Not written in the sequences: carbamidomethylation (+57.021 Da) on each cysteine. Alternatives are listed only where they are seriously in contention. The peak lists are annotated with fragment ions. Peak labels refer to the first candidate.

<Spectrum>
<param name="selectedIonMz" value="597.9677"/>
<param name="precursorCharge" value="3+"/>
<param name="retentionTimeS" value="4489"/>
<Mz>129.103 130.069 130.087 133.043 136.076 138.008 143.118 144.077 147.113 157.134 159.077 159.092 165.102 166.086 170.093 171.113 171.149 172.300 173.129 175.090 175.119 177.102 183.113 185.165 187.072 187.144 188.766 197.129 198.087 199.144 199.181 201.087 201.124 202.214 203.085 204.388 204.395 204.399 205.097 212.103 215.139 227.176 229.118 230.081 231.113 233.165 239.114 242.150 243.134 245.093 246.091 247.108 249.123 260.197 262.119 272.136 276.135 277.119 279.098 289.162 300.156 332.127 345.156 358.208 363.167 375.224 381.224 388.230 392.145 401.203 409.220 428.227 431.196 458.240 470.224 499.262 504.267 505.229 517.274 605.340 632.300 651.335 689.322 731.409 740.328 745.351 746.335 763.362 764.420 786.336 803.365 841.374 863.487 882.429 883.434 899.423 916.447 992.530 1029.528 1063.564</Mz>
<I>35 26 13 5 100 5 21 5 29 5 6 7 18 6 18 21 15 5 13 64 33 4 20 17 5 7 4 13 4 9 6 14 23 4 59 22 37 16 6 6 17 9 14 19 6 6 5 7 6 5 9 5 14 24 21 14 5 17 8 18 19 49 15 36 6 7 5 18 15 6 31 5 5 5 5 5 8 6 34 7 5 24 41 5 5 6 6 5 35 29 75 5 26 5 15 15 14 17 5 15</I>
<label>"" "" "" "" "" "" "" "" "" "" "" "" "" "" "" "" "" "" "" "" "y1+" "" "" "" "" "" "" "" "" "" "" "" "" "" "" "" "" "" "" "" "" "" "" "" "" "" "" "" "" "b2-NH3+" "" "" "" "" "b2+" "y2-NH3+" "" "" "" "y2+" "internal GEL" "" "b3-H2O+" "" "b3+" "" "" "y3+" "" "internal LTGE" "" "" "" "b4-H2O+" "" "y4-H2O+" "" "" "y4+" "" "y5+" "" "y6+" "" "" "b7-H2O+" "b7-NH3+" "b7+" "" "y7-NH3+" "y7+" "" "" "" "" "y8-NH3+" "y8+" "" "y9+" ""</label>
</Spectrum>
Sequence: FNTLTGELLNGDEVNR
Probability correct: 99%
Chemical formula: C76H122N22O28
Theoretical neutral mass: 1790.8799 Da
Intensity explained: 25%
Bonds covered: 11 of 15
Measured neutral mass: 1790.881 Da

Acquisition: For digestion, trypsin was used. Data acquired on Q Exactive.